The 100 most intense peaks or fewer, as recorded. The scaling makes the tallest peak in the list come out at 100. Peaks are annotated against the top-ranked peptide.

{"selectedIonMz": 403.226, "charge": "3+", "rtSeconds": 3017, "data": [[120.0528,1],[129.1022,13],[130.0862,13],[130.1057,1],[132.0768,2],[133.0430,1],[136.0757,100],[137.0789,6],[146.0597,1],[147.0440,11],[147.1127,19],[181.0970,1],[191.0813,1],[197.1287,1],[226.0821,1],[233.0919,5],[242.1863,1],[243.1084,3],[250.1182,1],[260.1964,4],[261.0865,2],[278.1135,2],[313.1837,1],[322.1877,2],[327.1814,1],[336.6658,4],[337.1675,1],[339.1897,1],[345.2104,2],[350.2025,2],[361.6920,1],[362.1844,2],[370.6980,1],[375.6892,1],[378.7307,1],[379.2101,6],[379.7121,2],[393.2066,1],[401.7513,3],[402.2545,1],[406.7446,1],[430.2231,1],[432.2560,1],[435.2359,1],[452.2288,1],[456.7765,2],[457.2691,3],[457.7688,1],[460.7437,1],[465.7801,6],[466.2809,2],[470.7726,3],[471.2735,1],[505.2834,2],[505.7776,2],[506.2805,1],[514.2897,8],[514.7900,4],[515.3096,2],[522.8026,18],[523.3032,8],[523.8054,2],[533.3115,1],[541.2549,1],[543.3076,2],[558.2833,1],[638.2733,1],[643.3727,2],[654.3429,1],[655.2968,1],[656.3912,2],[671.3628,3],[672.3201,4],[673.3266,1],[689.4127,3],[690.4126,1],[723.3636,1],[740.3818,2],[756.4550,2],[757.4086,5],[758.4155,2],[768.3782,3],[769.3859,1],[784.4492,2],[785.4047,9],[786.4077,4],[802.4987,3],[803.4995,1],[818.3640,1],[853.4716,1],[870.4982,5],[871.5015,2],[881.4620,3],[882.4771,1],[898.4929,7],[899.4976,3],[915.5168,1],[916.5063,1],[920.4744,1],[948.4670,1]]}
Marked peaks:
m/z 147.1127: y1
m/z 260.1964: y2
m/z 533.3115: y4
m/z 689.4127: y5
m/z 345.2104: y5^2
m/z 802.4987: y6
m/z 465.7801: y7^2
m/z 522.8026: y8^2
m/z 278.1135: b2
m/z 948.4670: b7
m/z 129.1022: y1-H2O
m/z 130.0862: y1-NH3
m/z 242.1863: y2-H2O
m/z 457.2691: y7-NH3^2
m/z 514.2897: y8-NH3^2
m/z 261.0865: b2-NH3
m/z 818.3640: b6-NH3
m/z 250.1182: a2
m/z 920.4744: a7
m/z 243.1084: int. NQ
m/z 430.2231: int. IRC[Carbamidomethyl]
m/z 543.3076: int. IRC[Carbamidomethyl]L
m/z 558.2833: int. QIRC[Carbamidomethyl]
m/z 133.0430: imm C(cam)
m/z 136.0757: imm Y
m/z 130.1057: y1-H2O 13C
m/z 137.0789: imm Y 13C
m/z 457.7688: y7-NH3^2 13C
m/z 466.2809: y7^2 13C
m/z 514.7900: y8-NH3^2 13C
m/z 523.3032: y8^2 13C
m/z 523.8054: y8^2 13C2
m/z 690.4126: y5 13C
m/z 803.4995: y6 13C
Peptide call: YNQIRC[Carbamidomethyl]LIK (0.99)
Calculated mass: 1206.6543 Da; Share of listed intensity explained: 63%; Bonds covered: 7 of 8; Protein: Beta-galactosidase (LOC113504558, A0A7E5WQU6); Residues: 883-891; Species: Trichoplusia ni; Precursor neutral mass: 1206.656 Da; Order not fixed by the main ion series: C6-L7

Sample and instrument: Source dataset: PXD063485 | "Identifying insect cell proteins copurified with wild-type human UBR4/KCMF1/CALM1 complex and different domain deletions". The sample material stems from Trichoplusia ni. Proteolysis was carried out with trypsin. Mass spectrometer Orbitrap Exploris 480, fragmentation HCD.